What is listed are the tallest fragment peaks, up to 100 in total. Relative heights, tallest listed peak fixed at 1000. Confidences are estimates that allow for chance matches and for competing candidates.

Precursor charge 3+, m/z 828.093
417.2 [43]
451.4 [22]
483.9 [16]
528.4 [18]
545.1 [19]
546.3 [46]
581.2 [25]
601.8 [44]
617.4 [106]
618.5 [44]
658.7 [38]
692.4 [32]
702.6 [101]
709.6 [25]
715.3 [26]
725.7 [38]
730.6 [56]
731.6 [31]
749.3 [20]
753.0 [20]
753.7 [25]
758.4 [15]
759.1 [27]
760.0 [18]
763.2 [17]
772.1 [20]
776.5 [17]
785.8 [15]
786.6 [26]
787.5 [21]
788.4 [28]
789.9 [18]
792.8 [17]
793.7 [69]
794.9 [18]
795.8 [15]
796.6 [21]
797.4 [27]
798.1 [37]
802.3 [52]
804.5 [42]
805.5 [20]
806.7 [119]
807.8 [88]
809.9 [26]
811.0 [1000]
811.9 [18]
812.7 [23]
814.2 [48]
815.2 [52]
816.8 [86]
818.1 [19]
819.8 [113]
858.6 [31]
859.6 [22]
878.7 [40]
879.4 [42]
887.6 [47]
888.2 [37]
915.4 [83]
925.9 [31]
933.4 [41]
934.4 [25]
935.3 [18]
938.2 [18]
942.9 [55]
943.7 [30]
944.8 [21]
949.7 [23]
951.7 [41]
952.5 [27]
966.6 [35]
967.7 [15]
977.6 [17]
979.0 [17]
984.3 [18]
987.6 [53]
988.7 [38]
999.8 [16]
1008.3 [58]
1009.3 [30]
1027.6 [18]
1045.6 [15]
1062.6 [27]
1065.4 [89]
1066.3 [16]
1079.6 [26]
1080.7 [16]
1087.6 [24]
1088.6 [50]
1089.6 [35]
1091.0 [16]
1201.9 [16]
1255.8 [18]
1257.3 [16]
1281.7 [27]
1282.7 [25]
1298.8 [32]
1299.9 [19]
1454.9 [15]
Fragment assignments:
y4: 417.2
y5: 546.3
y6: 617.4
y8: 858.6
y9: 987.6
y10: 1088.6
y13^2+: 702.6
y16^2+: 887.6
y17^2+: 951.7
y19^2+: 1065.4
b8: 966.6
b9: 1079.6
b11: 1281.7
b6-NH3: 692.4
y6 M+1: 618.5
b8 M+1: 967.7
y9 M+1: 988.7
b9 M+1: 1080.7
y10 M+1: 1089.6
b11 M+1: 1282.7
Best hit: (pyro)-ENKNLQQEISDLTEQIAEGGKR, probability 70% / something else, probability 30%

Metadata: This one is from Mus musculus. Proteolysis was carried out with trypsin. Spectra were acquired by CID fragmentation; the instrument was LTQ Orbitrap Elite. Low-resolution MS/MS; allow 0.5 m/z on fragment masses.